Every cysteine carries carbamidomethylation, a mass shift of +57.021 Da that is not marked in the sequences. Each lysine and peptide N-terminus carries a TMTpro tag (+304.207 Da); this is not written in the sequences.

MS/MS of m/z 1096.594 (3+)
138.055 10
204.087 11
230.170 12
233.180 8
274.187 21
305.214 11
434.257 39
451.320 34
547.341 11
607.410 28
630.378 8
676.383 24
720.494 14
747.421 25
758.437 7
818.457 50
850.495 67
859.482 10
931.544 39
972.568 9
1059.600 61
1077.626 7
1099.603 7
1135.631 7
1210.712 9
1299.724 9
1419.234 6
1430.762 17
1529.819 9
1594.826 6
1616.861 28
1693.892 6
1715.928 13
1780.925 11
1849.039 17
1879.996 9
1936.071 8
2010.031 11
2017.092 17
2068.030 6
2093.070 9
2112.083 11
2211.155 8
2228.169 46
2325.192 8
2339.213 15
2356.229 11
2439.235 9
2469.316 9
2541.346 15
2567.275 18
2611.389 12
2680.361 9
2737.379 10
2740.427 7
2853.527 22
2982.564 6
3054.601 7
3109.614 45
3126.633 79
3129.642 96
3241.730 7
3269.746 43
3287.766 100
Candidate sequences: unassigned

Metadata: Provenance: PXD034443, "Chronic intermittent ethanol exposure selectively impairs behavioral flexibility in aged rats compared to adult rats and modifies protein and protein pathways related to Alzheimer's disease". Taxon: Rattus norvegicus. Sample details: material: hippocampus; time: aged (70 weeks old at start); tmt mix: ethanol gavage and water gavage rats; fraction: 24. The digesting enzyme was trypsin. Recorded on Q Exactive HF.